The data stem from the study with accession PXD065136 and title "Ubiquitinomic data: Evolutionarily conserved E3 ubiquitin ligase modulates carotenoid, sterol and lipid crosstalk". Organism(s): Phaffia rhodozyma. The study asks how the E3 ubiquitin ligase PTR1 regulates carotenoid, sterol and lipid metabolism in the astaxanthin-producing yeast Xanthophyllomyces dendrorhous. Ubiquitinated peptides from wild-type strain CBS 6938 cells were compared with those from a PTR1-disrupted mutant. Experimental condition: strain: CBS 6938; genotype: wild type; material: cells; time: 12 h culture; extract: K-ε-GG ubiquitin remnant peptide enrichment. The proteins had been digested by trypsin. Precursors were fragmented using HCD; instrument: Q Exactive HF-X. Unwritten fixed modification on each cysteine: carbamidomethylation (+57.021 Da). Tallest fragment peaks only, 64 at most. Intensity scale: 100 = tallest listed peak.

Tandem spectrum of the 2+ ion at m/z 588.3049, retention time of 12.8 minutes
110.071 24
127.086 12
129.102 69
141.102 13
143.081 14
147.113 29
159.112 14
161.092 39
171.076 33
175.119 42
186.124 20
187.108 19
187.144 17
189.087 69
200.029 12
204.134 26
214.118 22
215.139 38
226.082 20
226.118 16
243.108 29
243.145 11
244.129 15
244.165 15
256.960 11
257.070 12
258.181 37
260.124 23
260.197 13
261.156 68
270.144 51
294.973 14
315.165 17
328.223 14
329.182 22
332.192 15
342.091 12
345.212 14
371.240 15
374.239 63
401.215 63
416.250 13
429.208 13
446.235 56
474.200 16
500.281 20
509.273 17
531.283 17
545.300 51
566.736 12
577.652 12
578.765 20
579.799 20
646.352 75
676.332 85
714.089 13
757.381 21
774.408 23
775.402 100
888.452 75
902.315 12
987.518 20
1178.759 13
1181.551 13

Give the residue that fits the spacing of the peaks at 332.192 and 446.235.
Observed 114.043, residue mass 114.043, matched to asparagine (N).

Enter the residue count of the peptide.
Residue count: 11.

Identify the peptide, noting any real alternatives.
TSVNQTVNQGK
Posterior probability: 99%

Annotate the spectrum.
147.113 is y1, 204.134 is y2, 332.192 is y3, 446.235 is y4, 545.300 is y5, 646.352 is y6, 774.408 is y7, 888.452 is y8, 987.518 is y9, 189.087 is b2, 129.102 is y1-H2O, 186.124 is y2-H2O, 187.108 is y2-NH3, 315.165 is y3-NH3, 429.208 is y4-NH3, 757.381 is y7-NH3, 171.076 is b2-H2O, 270.144 is b3-H2O, 161.092 is a2, 329.182 is int. QTV

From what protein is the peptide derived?
GPI transamidase complex, GPI17/PIG-S component, involved in glycosylphosphatidylinositol anchor biosynthesis (A0A0F7SLA3), residues 521 to 531.

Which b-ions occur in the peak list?
b2.

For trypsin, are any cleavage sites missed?
Missed sites: 0.